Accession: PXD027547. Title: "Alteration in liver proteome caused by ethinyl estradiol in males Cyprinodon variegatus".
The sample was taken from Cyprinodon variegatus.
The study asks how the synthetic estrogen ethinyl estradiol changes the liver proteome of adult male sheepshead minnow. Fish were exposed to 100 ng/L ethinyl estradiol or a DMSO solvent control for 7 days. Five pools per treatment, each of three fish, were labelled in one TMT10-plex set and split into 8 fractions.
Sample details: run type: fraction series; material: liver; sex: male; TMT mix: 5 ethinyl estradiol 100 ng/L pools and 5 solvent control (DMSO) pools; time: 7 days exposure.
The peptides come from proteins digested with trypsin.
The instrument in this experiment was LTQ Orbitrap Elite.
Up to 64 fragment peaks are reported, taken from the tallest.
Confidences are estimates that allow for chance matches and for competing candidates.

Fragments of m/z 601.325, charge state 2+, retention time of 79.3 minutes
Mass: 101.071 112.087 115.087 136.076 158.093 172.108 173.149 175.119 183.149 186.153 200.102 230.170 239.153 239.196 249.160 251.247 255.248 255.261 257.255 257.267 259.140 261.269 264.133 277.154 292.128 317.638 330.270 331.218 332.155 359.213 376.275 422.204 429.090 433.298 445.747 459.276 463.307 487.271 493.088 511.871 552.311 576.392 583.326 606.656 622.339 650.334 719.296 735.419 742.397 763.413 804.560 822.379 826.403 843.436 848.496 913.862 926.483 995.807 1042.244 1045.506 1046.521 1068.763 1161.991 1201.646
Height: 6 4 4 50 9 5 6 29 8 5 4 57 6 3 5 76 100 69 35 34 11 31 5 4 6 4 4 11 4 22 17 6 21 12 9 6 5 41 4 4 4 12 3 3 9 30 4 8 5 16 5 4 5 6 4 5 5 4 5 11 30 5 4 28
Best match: [TMT6plex]-EQYLYTR, 98%
Modified residues: a TMT 6/10/11-plex tag on the N-terminus
Formula: C52[13C]4H85N12[15N]O16
Monoisotopic mass: 1200.6342 Da
Share of listed intensity explained: 38%
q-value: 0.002
Source protein: AFG3-like AAA ATPase 2 (A0A3Q2E1T7)
Location: 468-474
Precursor neutral mass: 1200.635 Da
Annotation: 101.071 imm Q | 112.087 imm R-NH3 | 136.076 imm Y | 158.093 y1-NH3 | 175.119 y1 | 230.170 intact tag | 259.140 y2-NH3 | 331.218 a1 | 359.213 b1 | 422.204 y3-NH3 | 459.276 a2 | 487.271 b2 | 552.311 y4 | 622.339 a3 | 650.334 b3 | 735.419 a4 | 763.413 b4 | 826.403 y6-NH3 | 843.436 y6 | 926.483 b5 | 1201.646 prec